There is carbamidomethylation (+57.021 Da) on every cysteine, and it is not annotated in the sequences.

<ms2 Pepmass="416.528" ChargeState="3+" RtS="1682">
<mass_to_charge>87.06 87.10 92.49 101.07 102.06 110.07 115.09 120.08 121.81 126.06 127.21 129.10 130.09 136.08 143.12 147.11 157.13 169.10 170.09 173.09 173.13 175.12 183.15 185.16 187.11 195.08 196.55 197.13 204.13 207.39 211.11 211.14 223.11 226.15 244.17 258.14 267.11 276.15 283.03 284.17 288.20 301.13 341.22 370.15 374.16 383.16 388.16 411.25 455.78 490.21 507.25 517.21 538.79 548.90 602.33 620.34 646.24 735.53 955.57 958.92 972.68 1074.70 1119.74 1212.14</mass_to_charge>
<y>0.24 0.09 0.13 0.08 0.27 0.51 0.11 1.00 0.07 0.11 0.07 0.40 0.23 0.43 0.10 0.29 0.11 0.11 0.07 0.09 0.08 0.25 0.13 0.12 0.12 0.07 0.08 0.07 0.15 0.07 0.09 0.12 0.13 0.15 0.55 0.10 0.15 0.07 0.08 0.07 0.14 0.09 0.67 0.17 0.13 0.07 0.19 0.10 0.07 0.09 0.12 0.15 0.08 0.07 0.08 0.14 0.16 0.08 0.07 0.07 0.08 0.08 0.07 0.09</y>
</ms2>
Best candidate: SYHEEFNPPK (confidence 0.99)
Molecular formula: C57H78N14O18 | Calculated mass: 1246.5619 Da | Matched intensity: 57% | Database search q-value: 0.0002 | From protein: Adenylate kinase 2, mitochondrial (AK2, A0A671XBJ9)
Ions assigned:
87.06 → imm. N
102.06 → imm. E
110.07 → imm. H
120.08 → imm. F
129.10 → y1-H2O
130.09 → y1-NH3
136.08 → imm. Y
147.11 → y1
223.11 → a2
226.15 → y2-H2O
244.17 → y2
267.11 → int. HE
301.13 → int. YH
341.22 → y3
370.15 → b3-H2O
388.16 → b3
517.21 → b4
602.33 → y5
646.24 → b5

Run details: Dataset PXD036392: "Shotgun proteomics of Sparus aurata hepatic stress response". The biological material was derived from Sparus aurata. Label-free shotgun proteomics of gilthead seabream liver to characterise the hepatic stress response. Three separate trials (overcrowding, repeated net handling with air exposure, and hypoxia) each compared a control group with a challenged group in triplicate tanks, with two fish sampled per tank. The sample: material: liver; trial: hypoxia; time: 48 h. Peptides were produced with trypsin as the protease. The spectra were recorded on Q Exactive.